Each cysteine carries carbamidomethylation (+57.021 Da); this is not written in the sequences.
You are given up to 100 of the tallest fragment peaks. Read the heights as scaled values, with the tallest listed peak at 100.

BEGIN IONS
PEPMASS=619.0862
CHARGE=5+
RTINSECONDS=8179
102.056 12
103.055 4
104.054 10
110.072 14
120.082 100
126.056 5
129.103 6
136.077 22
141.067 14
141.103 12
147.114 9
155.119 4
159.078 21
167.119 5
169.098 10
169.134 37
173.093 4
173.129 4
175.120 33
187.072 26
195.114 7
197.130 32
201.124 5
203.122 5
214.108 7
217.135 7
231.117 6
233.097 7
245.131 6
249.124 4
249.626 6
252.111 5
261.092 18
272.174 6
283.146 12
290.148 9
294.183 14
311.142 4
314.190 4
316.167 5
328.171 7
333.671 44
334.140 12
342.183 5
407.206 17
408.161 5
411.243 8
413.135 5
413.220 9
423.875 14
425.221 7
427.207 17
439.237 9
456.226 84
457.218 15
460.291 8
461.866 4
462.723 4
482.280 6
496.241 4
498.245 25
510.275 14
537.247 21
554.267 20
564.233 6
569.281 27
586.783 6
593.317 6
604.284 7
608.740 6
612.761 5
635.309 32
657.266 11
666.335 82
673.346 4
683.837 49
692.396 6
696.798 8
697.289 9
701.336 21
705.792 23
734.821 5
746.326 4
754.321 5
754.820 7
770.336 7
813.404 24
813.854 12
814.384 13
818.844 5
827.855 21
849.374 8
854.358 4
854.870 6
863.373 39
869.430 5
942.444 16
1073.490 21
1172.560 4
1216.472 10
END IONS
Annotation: y1 +R 175.120, y2 +D 290.148, y3 +H 427.207, y3++ 214.108, y4 +A 498.245, y4++ 249.626, y5 +A 569.281, y6 +P 666.335, y6++ 333.671, y7 +F 813.404, y7++ 407.206, y8 +E 942.444, y9 +M 1073.490, y9++ 537.247, y10 +V 1172.560, y10++ 586.783, y11++ +P 635.309, y11+++ 423.875, y12++ +P 683.837, y12+++ 456.226, b2 +GE 187.072, b3 +F 334.140, b10 1216.472, b10++ 608.740, b11++ +P 657.266, b12++ +P 705.792, b13++ +P 754.321, b14++ +F 827.855, b15++ +A 863.373, y8-H2O++ 462.723, b14-H2O++ 818.844, a2 159.078, internal AP-CO 141.103, internal PP-CO 167.119, internal AP 169.098, internal PV-CO 169.134, internal PP 195.114, internal PV 197.130, internal VM-CO 203.122, internal PF-CO 217.135, internal VM 231.117, internal ME-CO 233.097, internal PF 245.131, internal NH 252.111, internal ME 261.092, internal FY-CO 283.146, internal PPV 294.183, internal FY 311.142, internal PFA 316.167, internal PVM 328.171, internal PPF 342.183, internal MEF 408.161, internal PPFA 413.220, internal PPVM 425.221, internal PPPF 439.237, internal PPPFA 510.275, internal PPVME 554.267, internal PVMEF 604.284, internal PPVMEF 701.336, imm. E 102.056, imm. M 104.054, imm. H 110.072, imm. F 120.082, imm. Y 136.077, b13++ M+1 754.820
Top candidate: GEFYSENHHN(deam)PPPFAPPVMEFPAAHDR
How sure: toss-up
Other candidates: GEFYSEN(deam)HHNPPPFAPPVMEFPAAHDR (toss-up)
Same sequence; the site is what is uncertain.
Protein match: Bactericidal permeability-increasing protein (BPI, P17213)
Location: 257-283

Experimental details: This sample is of Homo sapiens origin. Conditions of this sample: method: Q Exactive, LC-MS/MS. Proteolysis: trypsin. Fragmentation by HCD.